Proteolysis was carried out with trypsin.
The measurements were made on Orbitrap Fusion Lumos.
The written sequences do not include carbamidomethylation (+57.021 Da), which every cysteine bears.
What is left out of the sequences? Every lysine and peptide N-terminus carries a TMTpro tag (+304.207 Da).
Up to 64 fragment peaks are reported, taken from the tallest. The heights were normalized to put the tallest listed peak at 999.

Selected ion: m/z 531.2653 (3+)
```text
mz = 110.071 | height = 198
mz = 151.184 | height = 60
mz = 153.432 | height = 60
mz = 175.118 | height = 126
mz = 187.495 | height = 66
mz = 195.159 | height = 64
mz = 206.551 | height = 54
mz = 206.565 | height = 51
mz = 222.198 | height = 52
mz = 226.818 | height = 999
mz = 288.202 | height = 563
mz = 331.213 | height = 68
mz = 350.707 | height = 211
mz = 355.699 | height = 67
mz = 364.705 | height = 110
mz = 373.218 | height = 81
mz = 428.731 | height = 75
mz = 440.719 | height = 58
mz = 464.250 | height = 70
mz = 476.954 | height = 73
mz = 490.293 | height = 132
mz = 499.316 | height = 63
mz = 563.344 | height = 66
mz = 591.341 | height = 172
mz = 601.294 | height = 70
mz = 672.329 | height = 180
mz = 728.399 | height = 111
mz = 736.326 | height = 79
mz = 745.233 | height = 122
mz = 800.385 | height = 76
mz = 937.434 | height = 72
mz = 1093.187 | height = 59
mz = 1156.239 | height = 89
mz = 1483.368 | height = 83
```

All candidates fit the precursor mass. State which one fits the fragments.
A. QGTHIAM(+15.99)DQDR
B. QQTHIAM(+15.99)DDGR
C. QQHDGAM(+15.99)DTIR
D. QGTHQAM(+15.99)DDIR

D, namely QGTHQAM(+15.99)DDIR. How many b and y ions does each candidate match? 5 for A, 1 for B, 2 for C and 9 for D.

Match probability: 0.99
Fragment assignments:
  110.071 imm H
  175.118 y1
  288.202 y2
  355.699 b4-H2O^2
  364.705 b4^2
  428.731 b5^2
  464.250 b6^2
  490.293 b2
  563.344 a3
  591.341 b3
  601.294 y5-CH4SO
  672.329 y6-CH4SO
  728.399 b4
  736.326 y6
  800.385 y7-CH4SO